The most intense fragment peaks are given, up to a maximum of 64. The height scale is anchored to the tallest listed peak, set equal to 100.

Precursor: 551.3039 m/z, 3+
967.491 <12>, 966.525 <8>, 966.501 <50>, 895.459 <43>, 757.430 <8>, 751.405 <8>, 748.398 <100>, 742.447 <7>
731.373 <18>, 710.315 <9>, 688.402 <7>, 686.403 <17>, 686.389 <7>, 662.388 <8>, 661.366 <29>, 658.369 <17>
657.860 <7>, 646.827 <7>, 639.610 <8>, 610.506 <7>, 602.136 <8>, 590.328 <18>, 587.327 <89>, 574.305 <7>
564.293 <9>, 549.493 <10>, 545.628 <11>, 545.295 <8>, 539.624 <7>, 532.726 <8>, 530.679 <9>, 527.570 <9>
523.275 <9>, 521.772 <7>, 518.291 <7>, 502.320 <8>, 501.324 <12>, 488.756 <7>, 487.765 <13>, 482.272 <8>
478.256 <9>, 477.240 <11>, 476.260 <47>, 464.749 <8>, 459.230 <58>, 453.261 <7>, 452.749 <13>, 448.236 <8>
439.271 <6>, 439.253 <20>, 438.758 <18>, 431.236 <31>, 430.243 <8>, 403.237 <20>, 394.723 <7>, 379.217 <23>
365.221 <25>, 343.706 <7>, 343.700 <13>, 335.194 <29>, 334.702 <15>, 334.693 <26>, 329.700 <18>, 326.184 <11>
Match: RSGSAKVAFSAIRSTN
Estimated confidence: 0.99
PTMs: none | Molecular formula: C69H118N24O23 | Share of listed intensity explained: 56% | Bond coverage: 8 of 15 | Protein match: Cerebellin-1 (Cbln1, Q9R171) | Organism: Mus musculus | Neutral mass: 1650.890 Da | Residues the ladder does not order: R1-A5, R13-N16
Peak labels: y4 at 477.240 | y5 at 590.328 | y6 at 661.366 | y7 at 748.398 | y8 at 895.459 | y8²⁺ at 448.236 | y9 at 966.501 | b5 at 459.230 | b6 at 587.327 | b7 at 686.389 | b7²⁺ at 343.700 | b8 at 757.430 | b8²⁺ at 379.217 | b9²⁺ at 452.749 | y7-NH3 at 731.373 | b7-H2O²⁺ at 334.693 | b10-NH3²⁺ at 487.765 | b11-NH3²⁺ at 523.275 | b13-NH3²⁺ at 657.860 | b15-H2O²⁺ at 751.405 | a5 at 431.236 | precursor-H2O³⁺ at 545.295 | precursor-NH3³⁺ at 545.628

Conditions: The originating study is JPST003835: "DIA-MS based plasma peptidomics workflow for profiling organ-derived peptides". The sample comes from Mus musculus. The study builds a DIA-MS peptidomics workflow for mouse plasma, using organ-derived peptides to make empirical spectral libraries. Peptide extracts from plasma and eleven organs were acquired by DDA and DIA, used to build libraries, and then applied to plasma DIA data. The sample: material: cerebellum; extract: endogenous peptide extract. No protease was used to prepare these peptides. Instrument: timsTOF HT.